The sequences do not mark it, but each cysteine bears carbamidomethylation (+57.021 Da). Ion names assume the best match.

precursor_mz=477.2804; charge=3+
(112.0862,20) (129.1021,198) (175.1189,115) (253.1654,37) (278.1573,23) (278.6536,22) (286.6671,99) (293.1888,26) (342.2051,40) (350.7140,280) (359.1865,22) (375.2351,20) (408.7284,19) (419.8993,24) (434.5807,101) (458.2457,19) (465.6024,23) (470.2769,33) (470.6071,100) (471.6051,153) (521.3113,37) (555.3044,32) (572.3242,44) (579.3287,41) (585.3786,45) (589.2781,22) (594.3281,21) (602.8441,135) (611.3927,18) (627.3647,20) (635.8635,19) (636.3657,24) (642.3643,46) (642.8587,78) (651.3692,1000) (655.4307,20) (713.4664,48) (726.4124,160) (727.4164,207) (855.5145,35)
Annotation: y1 +R at 175.1189; y3 +IS at 375.2351; y5++ +PL at 293.1888; y6 +K at 713.4664; y9++ +GRD at 521.3113; y10++ +Y at 602.8441; y11++ +P at 651.3692; y11+++ at 434.5807; b6++ at 359.1865; y10-NH3++ at 594.3281; y11-H2O++ at 642.3643; y11-NH3++ at 642.8587; precursor-NH3+++ at 471.6051; imm R-NH3 at 112.0862
Leading candidate: KPYGRDKPLISR 0.99
PTMs: none | Monoisotopic mass: 1428.8201 Da | Backbone bonds with an ion: 7 of 11 | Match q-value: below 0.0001 | Order not fixed by the main ion series: G4-D6, P8-L9, I10-S11

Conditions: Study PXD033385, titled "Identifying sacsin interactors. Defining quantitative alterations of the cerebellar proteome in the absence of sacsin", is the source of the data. Species listed for the study: Homo sapiens and Mus musculus. The study asks what sacsin, the protein lost in the neurodegenerative ataxia ARSACS, does in neurons. Endogenous sacsin was immunoprecipitated from SH-SY5Y cells differentiated into neurons, with SACS knockout cells as the negative control, to find its interactors. Label-free proteomics compared cerebella of 5-month-old Sacs knockout and wild-type mice (3 each, each injected twice). Conditions of this sample: strain: C57BL/6; material: cerebellum; genotype: wild type; extract: whole tissue lysate (8 M urea); method: Orbitrap Exploris 480. Protease: trypsin. The fragments were produced by HCD.